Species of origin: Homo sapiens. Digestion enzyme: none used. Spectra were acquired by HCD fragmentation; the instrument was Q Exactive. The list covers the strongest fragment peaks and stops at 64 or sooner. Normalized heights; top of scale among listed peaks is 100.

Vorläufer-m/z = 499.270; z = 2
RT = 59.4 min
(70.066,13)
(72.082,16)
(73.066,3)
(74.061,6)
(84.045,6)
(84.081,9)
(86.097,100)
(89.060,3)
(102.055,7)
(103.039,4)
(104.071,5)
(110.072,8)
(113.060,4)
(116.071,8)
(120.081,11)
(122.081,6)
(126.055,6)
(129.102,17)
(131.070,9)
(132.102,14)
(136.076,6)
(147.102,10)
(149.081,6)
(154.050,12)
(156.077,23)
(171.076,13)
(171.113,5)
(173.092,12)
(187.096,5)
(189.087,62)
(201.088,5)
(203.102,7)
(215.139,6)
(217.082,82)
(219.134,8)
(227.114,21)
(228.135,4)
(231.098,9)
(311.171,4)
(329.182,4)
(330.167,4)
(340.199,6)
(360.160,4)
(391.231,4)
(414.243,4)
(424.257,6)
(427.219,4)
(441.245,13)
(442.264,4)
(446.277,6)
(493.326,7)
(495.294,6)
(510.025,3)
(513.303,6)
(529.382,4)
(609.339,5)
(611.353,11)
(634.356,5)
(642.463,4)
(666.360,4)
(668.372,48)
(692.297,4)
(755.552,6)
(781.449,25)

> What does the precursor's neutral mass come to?
996.525 Da, calculated as (m/z − 1.00728) × 2.

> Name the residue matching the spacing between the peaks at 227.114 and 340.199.
A gap of 113.085 fits leucine or isoleucine (L/I), residue mass 113.084.

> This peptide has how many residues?
The peptide has 10 residues.

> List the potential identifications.
SEIGGITIAH - secure, 99%

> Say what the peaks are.
immonium L/I: 86.097
b2: 217.082
a2: 189.087
y7: 668.372
y8: 781.449
y1: 156.077
y2: 227.114
y4: 441.245
y6: 611.353
immonium H: 110.072
immonium E: 102.055
immonium T: 74.061
immonium E-H2O: 84.045
y3: 340.199
int. IT: 215.139
int. IG: 171.113
int. GGIT: 329.182
int. IGG: 228.135
b3: 330.167
y8++: 391.231

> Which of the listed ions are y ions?
y1, y2, y3, y4, y6, y7 and y8.

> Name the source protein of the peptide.
Signal transducer and activator of transcription 6 (STAT6, P42226), residues 566 to 575.